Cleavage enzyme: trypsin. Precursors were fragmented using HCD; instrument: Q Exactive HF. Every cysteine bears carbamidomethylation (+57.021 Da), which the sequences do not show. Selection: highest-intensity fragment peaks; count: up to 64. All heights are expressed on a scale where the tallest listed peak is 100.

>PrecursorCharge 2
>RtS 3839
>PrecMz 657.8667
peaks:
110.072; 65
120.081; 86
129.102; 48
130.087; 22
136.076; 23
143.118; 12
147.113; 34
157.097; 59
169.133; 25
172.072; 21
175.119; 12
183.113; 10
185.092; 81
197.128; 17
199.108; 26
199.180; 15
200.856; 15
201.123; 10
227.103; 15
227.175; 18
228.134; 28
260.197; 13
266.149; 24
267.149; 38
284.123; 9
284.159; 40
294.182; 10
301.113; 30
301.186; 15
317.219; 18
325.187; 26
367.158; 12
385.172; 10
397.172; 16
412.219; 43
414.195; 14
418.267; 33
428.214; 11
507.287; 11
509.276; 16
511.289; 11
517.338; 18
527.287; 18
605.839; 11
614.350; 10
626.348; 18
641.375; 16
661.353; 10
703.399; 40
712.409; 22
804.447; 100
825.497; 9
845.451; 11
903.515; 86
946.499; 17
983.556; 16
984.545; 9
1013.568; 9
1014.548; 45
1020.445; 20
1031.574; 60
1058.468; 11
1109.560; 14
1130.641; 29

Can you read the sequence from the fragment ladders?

Charge 2+ and m/z 657.8667 put the neutral mass of the precursor at 1313.719 Da.

y ions, from the C-terminus, starting at water plus a proton (19.018):
y1 147.113: +128.095 = K
y2 260.197: +113.084 = L/I
y3 317.219: +57.022 = G
y4 418.267: +101.048 = T
y5 517.338: +99.071 = V
y 703.399: +186.061 = a mass that would fit W, or A + D, or E + G
y 804.447: +101.048 = T
y 903.515: +99.068 = V
y 1031.574: +128.059 = Q
y 1130.641: +99.067 = V
Interval from the last y ion to the full peptide (MH+): 184.09 = a mass that would fit P + S

Beginning at a proton (1.007), read the b ions from the N-terminus:
b2 185.092: +184.085 = a mass that would fit P + S
b3 284.159: +99.067 = V
b4 412.219: +128.060 = Q
b5 511.289: +99.070 = V

From these steps alone: (184.085 Da)VQVT(186.061 Da)VTGLK. L is written for L/I.

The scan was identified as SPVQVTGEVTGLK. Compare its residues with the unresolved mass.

- SP: calculated 184.085, observed 184.085
- GE: calculated 186.064, observed 186.061
Whole peptide: calculated 1313.719 Da, measured 1313.719.

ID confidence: 99%
What each peak is: 129.10 is y1-H2O | 130.09 is y1-NH3 | 147.11 is y1 | 157.10 is a2 | 169.13 is int PV-CO | 183.11 is int VT-H2O | 185.09 is b2 | 197.13 is int PV | 201.12 is int VT | 228.13 is int VQ | 260.20 is y2 | 266.15 is b3-H2O | 284.16 is b3 | 317.22 is y3 | 325.19 is int PVQ | 412.22 is b4 | 418.27 is y4 | 507.29 is y10-H2O²⁺ | 511.29 is b5 | 517.34 is y5 | 605.84 is y12-NH3²⁺ | 614.35 is y12²⁺ | 703.40 is y7 | 804.45 is y8 | 903.52 is y9 | 1013.57 is y10-H2O | 1014.55 is y10-NH3 | 1031.57 is y10 | 1130.64 is y11